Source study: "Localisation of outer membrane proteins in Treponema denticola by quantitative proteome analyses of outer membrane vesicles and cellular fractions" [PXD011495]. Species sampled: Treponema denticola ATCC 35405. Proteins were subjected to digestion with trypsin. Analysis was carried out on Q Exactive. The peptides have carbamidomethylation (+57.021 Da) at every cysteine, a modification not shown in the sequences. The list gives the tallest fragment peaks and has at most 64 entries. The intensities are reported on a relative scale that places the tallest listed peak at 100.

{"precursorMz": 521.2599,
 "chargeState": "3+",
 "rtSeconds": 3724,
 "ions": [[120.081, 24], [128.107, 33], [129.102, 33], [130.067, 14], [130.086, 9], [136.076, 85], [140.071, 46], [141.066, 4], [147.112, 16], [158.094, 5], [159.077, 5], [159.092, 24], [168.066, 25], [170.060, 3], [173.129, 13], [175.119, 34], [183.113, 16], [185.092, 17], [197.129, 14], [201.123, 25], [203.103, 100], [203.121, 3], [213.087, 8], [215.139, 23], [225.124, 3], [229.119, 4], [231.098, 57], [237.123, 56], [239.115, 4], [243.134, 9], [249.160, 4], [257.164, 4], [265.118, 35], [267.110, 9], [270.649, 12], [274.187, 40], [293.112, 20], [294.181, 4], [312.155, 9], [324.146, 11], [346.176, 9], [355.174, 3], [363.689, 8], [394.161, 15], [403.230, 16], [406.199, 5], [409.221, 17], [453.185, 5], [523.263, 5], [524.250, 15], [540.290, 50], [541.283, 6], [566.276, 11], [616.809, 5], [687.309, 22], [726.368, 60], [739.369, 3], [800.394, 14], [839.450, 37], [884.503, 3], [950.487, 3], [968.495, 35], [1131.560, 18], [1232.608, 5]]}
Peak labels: 203.103 -> a(2), 136.076 -> imm. Y, 726.368 -> y(5), 231.098 -> b(2), 237.123 -> internal-TY-CO, 540.290 -> y(4), 274.187 -> y(2), 839.450 -> y(6), 968.495 -> y(7), 265.118 -> internal-TY, 175.119 -> y(1), 201.123 -> internal-VT, 159.092 -> imm. W, 215.139 -> internal-EL-CO, 293.112 -> internal-YE, 1131.560 -> y(8), 403.230 -> y(3), 183.113 -> internal-VT-H2O, 394.161 -> internal-TYE, 173.129 -> internal-VT-CO, 270.649 -> y(4)++, 566.276 -> internal-ELWH, 324.146 -> internal-WH, 312.155 -> b(3)-H2O, 267.110 -> internal-HE, 243.134 -> internal-EL, 213.087 -> b(2)-H2O, 363.689 -> y(5)++, 1232.608 -> y(9), 616.809 -> y(9)++, 406.199 -> internal-YEL, 158.094 -> y(1)-NH3, 523.263 -> y(4)-NH3, 453.185 -> internal-WHE, 229.119 -> internal-EV, 257.164 -> y(2)-NH3, 239.115 -> internal-HE-CO, 225.124 -> internal-EL-H2O, 355.174 -> y(5)-NH3++, 950.487 -> y(7)-H2O
Top candidate: TEVTYELWHEVR - 99%
Formula: C71H104N18O22
Calculated mass: 1560.7573 Da
Cleavages seen: 10 of 11
Protein's organism: Treponema denticola
Precursor neutral mass: 1560.758 Da
Order not fixed by the main ion series: T1-E2